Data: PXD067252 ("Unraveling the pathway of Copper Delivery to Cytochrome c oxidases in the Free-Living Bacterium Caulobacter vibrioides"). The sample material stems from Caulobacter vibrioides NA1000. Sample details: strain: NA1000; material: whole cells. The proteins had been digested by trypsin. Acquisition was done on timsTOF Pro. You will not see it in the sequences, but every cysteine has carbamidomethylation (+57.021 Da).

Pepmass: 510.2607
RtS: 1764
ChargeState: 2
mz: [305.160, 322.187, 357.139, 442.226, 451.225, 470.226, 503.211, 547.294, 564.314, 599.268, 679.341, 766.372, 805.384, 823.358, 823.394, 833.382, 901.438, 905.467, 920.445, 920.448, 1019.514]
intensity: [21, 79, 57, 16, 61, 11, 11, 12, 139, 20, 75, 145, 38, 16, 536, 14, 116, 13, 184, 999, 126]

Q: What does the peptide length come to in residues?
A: A total of 9 residues.

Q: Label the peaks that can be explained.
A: 322.19 [y2], 451.23 [y3], 564.31 [y4], 679.34 [y5], 766.37 [y6], 823.39 [y7], 920.45 [y8], 305.16 [y2-NH3], 805.38 [y7-H2O], 1019.51 [parent], 357.14 [int. PGSD], 470.23 [int. PGSDL], 599.27 [int. PGSDLE]

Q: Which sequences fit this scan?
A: VPGSDLEFR [99%]

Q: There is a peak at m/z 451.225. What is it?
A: m/z 451.225 is labelled y3, which refers to the last 3 residues (EFR), charge 1+.

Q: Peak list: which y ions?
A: y2, y3, y4, y5, y6, y7 and y8.